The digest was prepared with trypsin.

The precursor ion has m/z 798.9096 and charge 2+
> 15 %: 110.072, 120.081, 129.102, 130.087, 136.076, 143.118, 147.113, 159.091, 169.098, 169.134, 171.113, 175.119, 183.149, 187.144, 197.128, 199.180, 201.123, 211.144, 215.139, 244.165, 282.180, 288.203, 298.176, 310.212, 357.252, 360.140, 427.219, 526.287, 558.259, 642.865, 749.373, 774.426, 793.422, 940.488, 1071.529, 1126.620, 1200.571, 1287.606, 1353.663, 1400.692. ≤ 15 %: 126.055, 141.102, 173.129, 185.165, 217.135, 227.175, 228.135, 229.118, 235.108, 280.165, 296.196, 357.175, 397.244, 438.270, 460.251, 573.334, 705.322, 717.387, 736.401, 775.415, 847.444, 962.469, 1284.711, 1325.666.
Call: VPLSEMFGYIGDLR (0.99)
Modifications: none
Precursor error: +1.8 ppm
Intensity explained: 66%
Neutral mass: 1595.805 Da
Order not shown by the fragments: G11-D12
Peaks accounted for: {"y2": 288.20, "b2": 197.13, "y11": 1287.61, "F immonium": 120.08, "y8": 940.49, "Y immonium": 136.08, "y7": 793.42, "PL-CO internal": 183.15, "y9": 1071.53, "a2": 169.13, "PL internal": 211.14, "y1": 175.12, "y13++": 749.37, "y12": 1400.69, "LS internal": 201.12, "y10": 1200.57, "PLS internal": 298.18, "PLSE internal": 427.22, "IG internal": 171.11, "IG-CO internal": 143.12, "b3": 310.21, "PLSEM internal": 558.26, "b5": 526.29, "y4": 460.25, "LS-CO internal": 173.13, "DL internal": 229.12, "y6": 736.40, "y5": 573.33, "b4": 397.24, "PLS-H2O internal": 280.17, "y7-H2O": 775.42}